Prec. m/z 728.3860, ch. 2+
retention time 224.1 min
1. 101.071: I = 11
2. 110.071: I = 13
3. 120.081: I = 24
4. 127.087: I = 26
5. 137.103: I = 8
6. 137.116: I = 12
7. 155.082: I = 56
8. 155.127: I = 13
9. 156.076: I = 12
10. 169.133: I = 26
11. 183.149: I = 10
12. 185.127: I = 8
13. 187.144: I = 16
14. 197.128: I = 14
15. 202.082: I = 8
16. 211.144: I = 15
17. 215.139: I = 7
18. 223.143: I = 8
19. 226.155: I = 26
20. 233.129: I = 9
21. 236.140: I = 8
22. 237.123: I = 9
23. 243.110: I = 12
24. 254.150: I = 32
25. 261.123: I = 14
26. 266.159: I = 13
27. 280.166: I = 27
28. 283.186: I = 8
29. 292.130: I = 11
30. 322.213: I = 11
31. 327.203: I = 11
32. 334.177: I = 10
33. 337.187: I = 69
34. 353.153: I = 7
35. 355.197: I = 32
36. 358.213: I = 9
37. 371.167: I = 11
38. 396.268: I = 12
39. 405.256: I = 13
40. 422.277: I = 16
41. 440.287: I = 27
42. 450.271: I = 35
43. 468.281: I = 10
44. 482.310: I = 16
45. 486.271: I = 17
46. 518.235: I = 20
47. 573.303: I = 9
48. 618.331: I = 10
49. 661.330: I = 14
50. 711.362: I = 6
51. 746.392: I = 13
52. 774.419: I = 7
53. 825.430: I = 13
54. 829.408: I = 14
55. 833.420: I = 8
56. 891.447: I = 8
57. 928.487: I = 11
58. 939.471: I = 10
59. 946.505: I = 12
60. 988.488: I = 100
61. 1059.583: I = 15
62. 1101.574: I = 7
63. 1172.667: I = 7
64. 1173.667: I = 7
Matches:
1) GPVTIPYPLFQSH [near certain]
Mods: none
Formula: C70H102N16O18
Theoretical neutral mass: 1454.7558 Da
Precursor mass error: +1.1 ppm
Explained intensity: 68%
Cleavages seen: 8 of 12
Protein: General transcription factor II-I (GTF2I, P78347)
Location: 381-393
Protein's organism: Homo sapiens
Measured neutral mass: 1454.757 Da
Ion assignments:
1. 101.071: I = 11 [imm Q]
2. 110.071: I = 13 [imm H]
3. 120.081: I = 24 [imm F]
4. 127.087: I = 26 [a2]
5. 137.103: I = 8 [n/a]
6. 137.116: I = 12 [n/a]
7. 155.082: I = 56 [b2]
8. 155.127: I = 13 [n/a]
9. 156.076: I = 12 [y1]
10. 169.133: I = 26 [int. PV-CO]
11. 183.149: I = 10 [int. IP-CO]
12. 185.127: I = 8 [n/a]
13. 187.144: I = 16 [int. TI-CO]
14. 197.128: I = 14 [int. PV]
15. 202.082: I = 8 [n/a]
16. 211.144: I = 15 [int. IP]
17. 215.139: I = 7 [int. TI]
18. 223.143: I = 8 [n/a]
19. 226.155: I = 26 [a3]
20. 233.129: I = 9 [int. PY-CO]
21. 236.140: I = 8 [b3-H2O]
22. 237.123: I = 9 [n/a]
23. 243.110: I = 12 [y2]
24. 254.150: I = 32 [b3]
25. 261.123: I = 14 [int. PY]
26. 266.159: I = 13 [n/a]
27. 280.166: I = 27 [n/a]
28. 283.186: I = 8 [n/a]
29. 292.130: I = 11 [n/a]
30. 322.213: I = 11 [n/a]
31. 327.203: I = 11 [a4]
32. 334.177: I = 10 [n/a]
33. 337.187: I = 69 [b4-H2O]
34. 353.153: I = 7 [y3-H2O]
35. 355.197: I = 32 [b4]
36. 358.213: I = 9 [int. PLF]
37. 371.167: I = 11 [y3]
38. 396.268: I = 12 [n/a]
39. 405.256: I = 13 [n/a]
40. 422.277: I = 16 [n/a]
41. 440.287: I = 27 [a5]
42. 450.271: I = 35 [b5-H2O]
43. 468.281: I = 10 [b5]
44. 482.310: I = 16 [n/a]
45. 486.271: I = 17 [int. PLFQ]
46. 518.235: I = 20 [y4]
47. 573.303: I = 9 [int. PLFQS]
48. 618.331: I = 10 [int. PYPLF]
49. 661.330: I = 14 [n/a]
50. 711.362: I = 6 [n/a]
51. 746.392: I = 13 [int. PYPLFQ]
52. 774.419: I = 7 [n/a]
53. 825.430: I = 13 [n/a]
54. 829.408: I = 14 [n/a]
55. 833.420: I = 8 [n/a]
56. 891.447: I = 8 [n/a]
57. 928.487: I = 11 [n/a]
58. 939.471: I = 10 [n/a]
59. 946.505: I = 12 [n/a]
60. 988.488: I = 100 [y8]
61. 1059.583: I = 15 [n/a]
62. 1101.574: I = 7 [y9]
63. 1172.667: I = 7 [n/a]
64. 1173.667: I = 7 [n/a]

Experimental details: The sample under study is from Homo sapiens. Sample details: material: formalin-fixed paraffin-embedded tumor tissue; clinical group: diffuse large B-cell lymphoma; mixed: patient tumor and super-SILAC cell line standard; extract: tryptic peptides, strong anion exchange fractionation. Fragmented using HCD.